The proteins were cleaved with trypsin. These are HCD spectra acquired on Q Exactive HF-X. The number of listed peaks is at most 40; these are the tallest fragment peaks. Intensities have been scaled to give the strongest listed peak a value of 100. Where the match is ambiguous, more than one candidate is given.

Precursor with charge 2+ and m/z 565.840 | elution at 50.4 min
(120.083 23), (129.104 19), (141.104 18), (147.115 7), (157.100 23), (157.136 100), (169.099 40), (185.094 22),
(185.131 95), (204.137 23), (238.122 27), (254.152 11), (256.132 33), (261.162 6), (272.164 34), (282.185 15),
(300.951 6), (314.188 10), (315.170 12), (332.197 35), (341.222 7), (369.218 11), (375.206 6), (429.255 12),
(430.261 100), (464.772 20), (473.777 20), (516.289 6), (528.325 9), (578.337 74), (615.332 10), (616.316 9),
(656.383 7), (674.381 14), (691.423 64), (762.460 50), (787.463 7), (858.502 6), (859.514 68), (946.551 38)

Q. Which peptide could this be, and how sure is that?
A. ALSPAIFVQGK
Estimated confidence: 0.99
Other possibilities: nothing close

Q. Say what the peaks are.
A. y1 147.115 | y2 204.137 | y3 332.197 | y5 578.337 | y6 691.423 | y7 762.460 | y8 859.514 | y8(2+) 430.261 | y9 946.551 | y9(2+) 473.777 | b2 185.131 | b3 272.164 | b4 369.218 | y1-H2O 129.104 | y3-H2O 314.188 | y3-NH3 315.170 | y9-H2O(2+) 464.772 | b3-H2O 254.152 | a2 157.136 | a4 341.222 | int. PA-CO 141.104 | int. SP-CO 157.100 | int. PA 169.099 | int. SP 185.094 | int. SPA-H2O 238.122 | int. SPA 256.132 | int. IF 261.162 | int. PAI 282.185 | int. FVQ 375.206 | int. PAIF 429.255 | int. PAIFV 528.325 | int. PAIFVQ 656.383 | imm(F) 120.083

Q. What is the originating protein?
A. Aquaporin (KII88_00115, A0AB35FVI0, Leuconostoc gelidum), residues 195 to 205; number of other genes with the same peptide: 1.

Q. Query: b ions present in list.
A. b2, b3 and b4.

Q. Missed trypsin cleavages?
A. There are none.

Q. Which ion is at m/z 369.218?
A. You are looking at b4 at m/z 369.218, which corresponds to the first 4 residues (ALSP), charge 1+.